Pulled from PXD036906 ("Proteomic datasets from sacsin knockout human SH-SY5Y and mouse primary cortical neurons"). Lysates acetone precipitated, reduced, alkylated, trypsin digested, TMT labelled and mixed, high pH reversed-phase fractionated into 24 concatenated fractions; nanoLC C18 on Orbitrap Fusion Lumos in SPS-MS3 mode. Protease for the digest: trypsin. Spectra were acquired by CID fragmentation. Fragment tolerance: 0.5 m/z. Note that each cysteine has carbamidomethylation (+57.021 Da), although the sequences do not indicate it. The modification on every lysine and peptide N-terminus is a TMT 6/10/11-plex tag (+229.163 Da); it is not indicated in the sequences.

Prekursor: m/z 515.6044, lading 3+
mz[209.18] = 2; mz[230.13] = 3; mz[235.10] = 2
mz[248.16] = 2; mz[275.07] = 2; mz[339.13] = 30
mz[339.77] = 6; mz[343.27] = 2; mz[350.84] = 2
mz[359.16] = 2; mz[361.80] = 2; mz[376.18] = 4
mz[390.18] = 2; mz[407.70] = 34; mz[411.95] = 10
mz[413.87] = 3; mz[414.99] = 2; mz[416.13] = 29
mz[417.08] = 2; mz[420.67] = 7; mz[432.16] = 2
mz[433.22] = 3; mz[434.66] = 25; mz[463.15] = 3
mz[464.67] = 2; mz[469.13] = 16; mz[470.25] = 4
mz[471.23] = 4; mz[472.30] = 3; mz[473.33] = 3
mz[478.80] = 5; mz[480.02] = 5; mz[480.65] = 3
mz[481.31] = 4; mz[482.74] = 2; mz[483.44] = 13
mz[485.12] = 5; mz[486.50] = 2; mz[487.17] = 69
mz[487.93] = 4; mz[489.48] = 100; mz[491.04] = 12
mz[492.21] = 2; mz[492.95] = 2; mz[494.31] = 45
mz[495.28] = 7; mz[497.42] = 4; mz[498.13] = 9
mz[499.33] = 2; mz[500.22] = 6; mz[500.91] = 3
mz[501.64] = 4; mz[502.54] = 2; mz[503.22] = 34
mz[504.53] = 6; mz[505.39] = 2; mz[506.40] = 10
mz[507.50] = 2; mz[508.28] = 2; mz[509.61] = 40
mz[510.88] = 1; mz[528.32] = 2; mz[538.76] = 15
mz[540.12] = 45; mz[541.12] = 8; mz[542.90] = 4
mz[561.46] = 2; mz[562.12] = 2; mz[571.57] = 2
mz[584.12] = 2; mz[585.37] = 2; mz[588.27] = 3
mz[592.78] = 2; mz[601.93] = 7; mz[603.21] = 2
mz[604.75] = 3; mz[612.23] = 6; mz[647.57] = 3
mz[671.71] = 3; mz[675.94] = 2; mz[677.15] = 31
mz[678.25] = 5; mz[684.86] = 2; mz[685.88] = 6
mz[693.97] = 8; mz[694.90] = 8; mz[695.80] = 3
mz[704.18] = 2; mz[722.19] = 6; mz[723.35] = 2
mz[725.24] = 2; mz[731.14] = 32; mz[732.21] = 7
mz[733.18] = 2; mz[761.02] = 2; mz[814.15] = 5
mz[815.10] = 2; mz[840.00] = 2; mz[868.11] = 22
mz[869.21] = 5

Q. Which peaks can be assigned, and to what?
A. 339.13 y5(2+) | 407.70 y6(2+) | 434.66 b5(2+) | 469.13 y3 | 470.25 y3 13C | 485.12 b2-H2O | 494.31 b6-H2O(2+) | 503.22 b2 or b6(2+) | 509.61 precursor-H2O(3+) | 538.76 b7(2+) | 540.12 y4 | 541.12 y4 13C | 677.15 y5 | 678.25 y5 13C | 731.14 b4 | 732.21 b4 13C | 814.15 y6 | 815.10 y6 13C | 868.11 b5 | 869.21 b5 13C

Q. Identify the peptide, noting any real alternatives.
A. ICVEHHAFFR (prob. 0.99)

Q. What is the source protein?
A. FERM, ARHGEF and pleckstrin domain-containing protein 1 (Farp1, F8VPU2), residues 308 to 317.

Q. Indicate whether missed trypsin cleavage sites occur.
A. No missed cleavages.